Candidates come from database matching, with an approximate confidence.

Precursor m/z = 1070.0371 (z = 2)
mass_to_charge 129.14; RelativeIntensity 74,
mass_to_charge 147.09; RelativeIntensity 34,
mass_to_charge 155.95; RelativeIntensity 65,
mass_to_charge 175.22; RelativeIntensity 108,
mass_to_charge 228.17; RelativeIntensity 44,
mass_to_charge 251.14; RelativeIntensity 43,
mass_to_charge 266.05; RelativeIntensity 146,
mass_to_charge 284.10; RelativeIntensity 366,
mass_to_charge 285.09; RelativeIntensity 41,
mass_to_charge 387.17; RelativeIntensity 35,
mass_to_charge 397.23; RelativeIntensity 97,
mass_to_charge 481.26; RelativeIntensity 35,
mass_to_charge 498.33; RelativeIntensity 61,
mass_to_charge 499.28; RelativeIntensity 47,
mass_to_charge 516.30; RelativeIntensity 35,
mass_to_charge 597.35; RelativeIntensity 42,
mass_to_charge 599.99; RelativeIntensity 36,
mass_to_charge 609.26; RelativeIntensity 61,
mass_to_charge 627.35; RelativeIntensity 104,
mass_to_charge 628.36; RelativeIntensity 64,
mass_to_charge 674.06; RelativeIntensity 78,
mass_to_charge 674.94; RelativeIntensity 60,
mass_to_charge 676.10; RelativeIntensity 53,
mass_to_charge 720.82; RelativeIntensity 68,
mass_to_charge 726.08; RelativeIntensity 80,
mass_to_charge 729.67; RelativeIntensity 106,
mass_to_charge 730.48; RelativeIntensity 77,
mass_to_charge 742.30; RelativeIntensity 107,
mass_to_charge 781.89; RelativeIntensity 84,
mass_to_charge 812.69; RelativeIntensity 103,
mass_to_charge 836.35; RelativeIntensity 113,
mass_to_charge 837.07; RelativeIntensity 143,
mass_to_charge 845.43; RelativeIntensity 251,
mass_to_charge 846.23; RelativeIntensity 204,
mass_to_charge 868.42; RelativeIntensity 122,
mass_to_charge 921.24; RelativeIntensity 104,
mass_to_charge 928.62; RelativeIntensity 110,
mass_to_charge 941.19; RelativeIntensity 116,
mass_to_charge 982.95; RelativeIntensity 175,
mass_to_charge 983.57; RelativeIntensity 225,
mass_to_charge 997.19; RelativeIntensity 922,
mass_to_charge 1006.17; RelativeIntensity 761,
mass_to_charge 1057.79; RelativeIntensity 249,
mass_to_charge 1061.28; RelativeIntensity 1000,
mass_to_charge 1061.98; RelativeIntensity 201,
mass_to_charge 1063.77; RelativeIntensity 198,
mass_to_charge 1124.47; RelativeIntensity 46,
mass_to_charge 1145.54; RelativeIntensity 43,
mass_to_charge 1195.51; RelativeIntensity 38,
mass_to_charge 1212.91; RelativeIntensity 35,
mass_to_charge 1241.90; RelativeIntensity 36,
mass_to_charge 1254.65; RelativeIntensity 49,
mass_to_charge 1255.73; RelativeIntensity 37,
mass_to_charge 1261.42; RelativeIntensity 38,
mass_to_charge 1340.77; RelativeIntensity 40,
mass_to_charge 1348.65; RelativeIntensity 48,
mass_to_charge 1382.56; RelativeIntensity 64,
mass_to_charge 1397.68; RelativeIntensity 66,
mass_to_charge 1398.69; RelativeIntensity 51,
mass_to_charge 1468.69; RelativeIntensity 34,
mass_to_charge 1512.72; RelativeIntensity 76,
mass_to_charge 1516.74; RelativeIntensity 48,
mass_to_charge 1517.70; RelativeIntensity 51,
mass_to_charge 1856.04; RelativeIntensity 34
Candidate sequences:
#1 KEEELQGALARGDDETLHK [0.99]
Mods: none
Monoisotopic mass: 2138.0604 Da
Mass error: -0.3 ppm
Protein: Myosin-10 (Myh10, Q61879)
Fragment assignments:
mass_to_charge 129.14; RelativeIntensity 74; ann y1-H2O,
mass_to_charge 147.09; RelativeIntensity 34; ann y1,
mass_to_charge 155.95; RelativeIntensity 65; ann unknown,
mass_to_charge 175.22; RelativeIntensity 108; ann unknown,
mass_to_charge 228.17; RelativeIntensity 44; ann unknown,
mass_to_charge 251.14; RelativeIntensity 43; ann unknown,
mass_to_charge 266.05; RelativeIntensity 146; ann y2-H2O,
mass_to_charge 284.10; RelativeIntensity 366; ann y2,
mass_to_charge 285.09; RelativeIntensity 41; ann unknown,
mass_to_charge 387.17; RelativeIntensity 35; ann b3,
mass_to_charge 397.23; RelativeIntensity 97; ann y3,
mass_to_charge 481.26; RelativeIntensity 35; ann y4-NH3,
mass_to_charge 498.33; RelativeIntensity 61; ann y4,
mass_to_charge 499.28; RelativeIntensity 47; ann unknown,
mass_to_charge 516.30; RelativeIntensity 35; ann b4,
mass_to_charge 597.35; RelativeIntensity 42; ann unknown,
mass_to_charge 599.99; RelativeIntensity 36; ann unknown,
mass_to_charge 609.26; RelativeIntensity 61; ann y5-H2O,
mass_to_charge 627.35; RelativeIntensity 104; ann y5,
mass_to_charge 628.36; RelativeIntensity 64; ann unknown,
mass_to_charge 674.06; RelativeIntensity 78; ann unknown,
mass_to_charge 674.94; RelativeIntensity 60; ann unknown,
mass_to_charge 676.10; RelativeIntensity 53; ann unknown,
mass_to_charge 720.82; RelativeIntensity 68; ann unknown,
mass_to_charge 726.08; RelativeIntensity 80; ann unknown,
mass_to_charge 729.67; RelativeIntensity 106; ann unknown,
mass_to_charge 730.48; RelativeIntensity 77; ann unknown,
mass_to_charge 742.30; RelativeIntensity 107; ann y6,
mass_to_charge 781.89; RelativeIntensity 84; ann unknown,
mass_to_charge 812.69; RelativeIntensity 103; ann y15++ or b15-H2O++,
mass_to_charge 836.35; RelativeIntensity 113; ann unknown,
mass_to_charge 837.07; RelativeIntensity 143; ann unknown,
mass_to_charge 845.43; RelativeIntensity 251; ann unknown,
mass_to_charge 846.23; RelativeIntensity 204; ann unknown,
mass_to_charge 868.42; RelativeIntensity 122; ann b8-NH3,
mass_to_charge 921.24; RelativeIntensity 104; ann unknown,
mass_to_charge 928.62; RelativeIntensity 110; ann b17++,
mass_to_charge 941.19; RelativeIntensity 116; ann unknown,
mass_to_charge 982.95; RelativeIntensity 175; ann unknown,
mass_to_charge 983.57; RelativeIntensity 225; ann unknown,
mass_to_charge 997.19; RelativeIntensity 922; ann b18++ or y18-H2O++,
mass_to_charge 1006.17; RelativeIntensity 761; ann y18++,
mass_to_charge 1057.79; RelativeIntensity 249; ann unknown,
mass_to_charge 1061.28; RelativeIntensity 1000; ann parent-H2O++,
mass_to_charge 1061.98; RelativeIntensity 201; ann parent-NH3++,
mass_to_charge 1063.77; RelativeIntensity 198; ann unknown,
mass_to_charge 1124.47; RelativeIntensity 46; ann y10-NH3,
mass_to_charge 1145.54; RelativeIntensity 43; ann unknown,
mass_to_charge 1195.51; RelativeIntensity 38; ann unknown,
mass_to_charge 1212.91; RelativeIntensity 35; ann unknown,
mass_to_charge 1241.90; RelativeIntensity 36; ann unknown,
mass_to_charge 1254.65; RelativeIntensity 49; ann unknown,
mass_to_charge 1255.73; RelativeIntensity 37; ann unknown,
mass_to_charge 1261.42; RelativeIntensity 38; ann unknown,
mass_to_charge 1340.77; RelativeIntensity 40; ann unknown,
mass_to_charge 1348.65; RelativeIntensity 48; ann unknown,
mass_to_charge 1382.56; RelativeIntensity 64; ann y13,
mass_to_charge 1397.68; RelativeIntensity 66; ann b13,
mass_to_charge 1398.69; RelativeIntensity 51; ann b13 13C,
mass_to_charge 1468.69; RelativeIntensity 34; ann unknown,
mass_to_charge 1512.72; RelativeIntensity 76; ann b14,
mass_to_charge 1516.74; RelativeIntensity 48; ann unknown,
mass_to_charge 1517.70; RelativeIntensity 51; ann unknown,
mass_to_charge 1856.04; RelativeIntensity 34; ann b17

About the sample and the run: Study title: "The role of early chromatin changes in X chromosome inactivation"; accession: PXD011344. Taxon: Mus musculus. The proteins had been digested by trypsin. Instrument = Orbitrap Fusion; fragmentation = HCD. Fragment masses are of low resolution, good to about 0.5 m/z.